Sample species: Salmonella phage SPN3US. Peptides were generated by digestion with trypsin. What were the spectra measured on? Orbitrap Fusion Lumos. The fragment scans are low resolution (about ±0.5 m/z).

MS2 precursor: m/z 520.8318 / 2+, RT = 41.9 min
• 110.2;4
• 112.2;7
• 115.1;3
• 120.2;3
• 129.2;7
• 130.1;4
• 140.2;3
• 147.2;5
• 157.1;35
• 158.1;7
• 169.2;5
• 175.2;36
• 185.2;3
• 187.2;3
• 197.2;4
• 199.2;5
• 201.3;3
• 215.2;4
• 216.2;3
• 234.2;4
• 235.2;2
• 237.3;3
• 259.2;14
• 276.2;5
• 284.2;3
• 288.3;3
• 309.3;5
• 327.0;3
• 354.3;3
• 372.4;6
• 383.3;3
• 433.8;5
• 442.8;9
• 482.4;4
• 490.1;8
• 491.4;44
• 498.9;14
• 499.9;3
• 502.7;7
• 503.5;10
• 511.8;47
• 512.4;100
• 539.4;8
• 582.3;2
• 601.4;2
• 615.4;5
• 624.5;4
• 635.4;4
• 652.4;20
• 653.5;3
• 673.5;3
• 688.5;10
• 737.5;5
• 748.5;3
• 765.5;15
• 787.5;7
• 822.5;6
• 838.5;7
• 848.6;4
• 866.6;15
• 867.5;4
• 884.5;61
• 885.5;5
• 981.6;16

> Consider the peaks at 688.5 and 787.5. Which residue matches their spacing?
The two peaks differ by 99.0; this matches valine (V), residue mass 99.1.

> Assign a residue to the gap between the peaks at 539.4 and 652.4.
It works out to 113.0, which fits leucine or isoleucine (L/I) (residue mass 113.1).

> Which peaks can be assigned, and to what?
a1: 129.2
y1-H2O: 157.1
y1: 175.2
b2-NH3: 237.3
y2-NH3: 259.2
y2: 276.2
y8++: 442.8
precursor-H2O++: 511.8
b5: 539.4
y5: 601.4
b6-NH3: 635.4
b6: 652.4
b6 M+1: 653.5
y6: 688.5
a7: 737.5
b7-NH3: 748.5
b7: 765.5
y7: 787.5
a8: 838.5
b8-H2O: 848.6
b8: 866.6
y8: 884.5
y8 M+1: 885.5

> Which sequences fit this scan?
RPVSVILTR
Match probability: 0.99

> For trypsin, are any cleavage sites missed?
There are none.

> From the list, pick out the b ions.
b5, b6, b7 and b8.

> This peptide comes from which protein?
ribonuclease H (SPN3US_0207, G5DEV0), residues 434 to 442.